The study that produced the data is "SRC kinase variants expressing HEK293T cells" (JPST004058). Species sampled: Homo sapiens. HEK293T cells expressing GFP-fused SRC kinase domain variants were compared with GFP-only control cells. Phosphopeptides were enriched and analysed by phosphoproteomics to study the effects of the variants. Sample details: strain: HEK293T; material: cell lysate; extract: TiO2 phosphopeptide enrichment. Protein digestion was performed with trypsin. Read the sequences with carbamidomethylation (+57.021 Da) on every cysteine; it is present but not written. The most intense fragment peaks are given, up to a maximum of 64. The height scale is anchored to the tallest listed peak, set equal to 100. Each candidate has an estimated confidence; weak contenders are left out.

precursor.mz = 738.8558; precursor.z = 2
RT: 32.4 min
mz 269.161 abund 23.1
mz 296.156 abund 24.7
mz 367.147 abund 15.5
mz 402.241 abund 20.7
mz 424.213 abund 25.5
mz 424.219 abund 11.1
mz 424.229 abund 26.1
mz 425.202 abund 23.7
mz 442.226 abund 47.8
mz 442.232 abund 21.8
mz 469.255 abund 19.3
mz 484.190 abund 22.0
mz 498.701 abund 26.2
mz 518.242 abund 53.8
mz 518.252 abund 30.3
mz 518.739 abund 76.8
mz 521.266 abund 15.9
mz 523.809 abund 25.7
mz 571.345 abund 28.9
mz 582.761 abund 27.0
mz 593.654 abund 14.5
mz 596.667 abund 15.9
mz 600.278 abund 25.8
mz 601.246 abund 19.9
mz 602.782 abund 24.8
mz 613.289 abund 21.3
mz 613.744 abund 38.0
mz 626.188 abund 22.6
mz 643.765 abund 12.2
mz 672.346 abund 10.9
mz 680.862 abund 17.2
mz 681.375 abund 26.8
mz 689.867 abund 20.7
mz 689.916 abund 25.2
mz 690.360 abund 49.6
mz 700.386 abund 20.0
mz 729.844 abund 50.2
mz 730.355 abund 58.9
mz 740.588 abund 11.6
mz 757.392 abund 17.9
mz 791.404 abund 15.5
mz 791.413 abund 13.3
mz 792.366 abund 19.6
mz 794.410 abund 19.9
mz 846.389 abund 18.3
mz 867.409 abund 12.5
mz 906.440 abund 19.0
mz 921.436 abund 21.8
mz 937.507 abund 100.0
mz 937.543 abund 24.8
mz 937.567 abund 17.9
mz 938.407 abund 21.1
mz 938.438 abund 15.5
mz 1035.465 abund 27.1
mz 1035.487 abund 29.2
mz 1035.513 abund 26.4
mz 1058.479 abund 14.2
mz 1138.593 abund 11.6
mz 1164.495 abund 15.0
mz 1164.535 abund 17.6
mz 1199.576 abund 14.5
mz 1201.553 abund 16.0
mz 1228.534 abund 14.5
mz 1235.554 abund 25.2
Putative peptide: QLAEPAS[Phospho]EPDVLK
Certainty: very high
Could also be: n/a
Modified residues: phosphorylation on S7; Chemical formula: C61H102N15O25P; Share of listed intensity explained: 29%; Bonds covered: 5 of 12; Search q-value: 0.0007; Source protein: MAX gene-associated protein (MGA, Q8IWI9); Organism: Homo sapiens
Fragment matches: 296.156 b3-17, 424.219 b4-18, 425.202 b4-17, 442.232 b4, 469.255 y9-98^2, 518.242 y9^2, 521.266 b5-18, 571.345 y5, 582.761 y10^2, 689.867 prec-98^2, 700.386 y6, 729.844 prec-18^2, 937.507 y9-98, 1035.465 y9, 1235.554 y11